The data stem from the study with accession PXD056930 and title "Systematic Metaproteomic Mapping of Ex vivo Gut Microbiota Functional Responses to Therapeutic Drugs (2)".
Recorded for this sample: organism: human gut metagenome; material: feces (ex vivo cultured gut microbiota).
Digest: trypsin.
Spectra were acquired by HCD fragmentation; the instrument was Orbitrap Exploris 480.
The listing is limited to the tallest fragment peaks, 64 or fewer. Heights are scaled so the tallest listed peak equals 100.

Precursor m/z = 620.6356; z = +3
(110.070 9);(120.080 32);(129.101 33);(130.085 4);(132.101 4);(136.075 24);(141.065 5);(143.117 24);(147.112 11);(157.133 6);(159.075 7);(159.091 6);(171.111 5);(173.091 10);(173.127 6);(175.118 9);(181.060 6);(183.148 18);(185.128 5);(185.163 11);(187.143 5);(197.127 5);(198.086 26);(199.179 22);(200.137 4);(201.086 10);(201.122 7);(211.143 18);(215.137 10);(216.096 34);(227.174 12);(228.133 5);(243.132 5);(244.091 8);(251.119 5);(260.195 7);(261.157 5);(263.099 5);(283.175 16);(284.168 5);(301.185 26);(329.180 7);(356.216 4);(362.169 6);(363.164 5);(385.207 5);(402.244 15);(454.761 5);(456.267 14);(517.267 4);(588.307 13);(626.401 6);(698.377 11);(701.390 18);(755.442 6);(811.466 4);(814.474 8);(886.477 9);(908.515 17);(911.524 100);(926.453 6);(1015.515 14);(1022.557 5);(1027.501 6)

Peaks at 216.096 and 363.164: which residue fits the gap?
The spacing comes out at 147.068. That corresponds to phenylalanine (F), residue mass 147.068.

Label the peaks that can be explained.
147.112 is y1; 284.168 is y2; 698.377 is y6; 811.466 is y7; 908.515 is y8; 454.761 is y8++; 1022.557 is y9; 216.096 is b2; 363.164 is b3; 129.101 is y1-H2O; 130.085 is y1-NH3; 198.086 is b2-H2O; 110.070 is immonium H; 120.080 is immonium F

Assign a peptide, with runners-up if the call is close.
SQFMDQTNPLAEITHK
Estimated probability: 99%

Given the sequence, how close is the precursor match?
Calculated m/z: 620.6367; error: -1.8 ppm.

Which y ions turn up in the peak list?
y1, y2, y6, y7, y8 and y9.

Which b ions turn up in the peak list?
b2 and b3.

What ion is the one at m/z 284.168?
Identity of m/z 284.168: y2 - the last 2 residues (HK), charge 1+.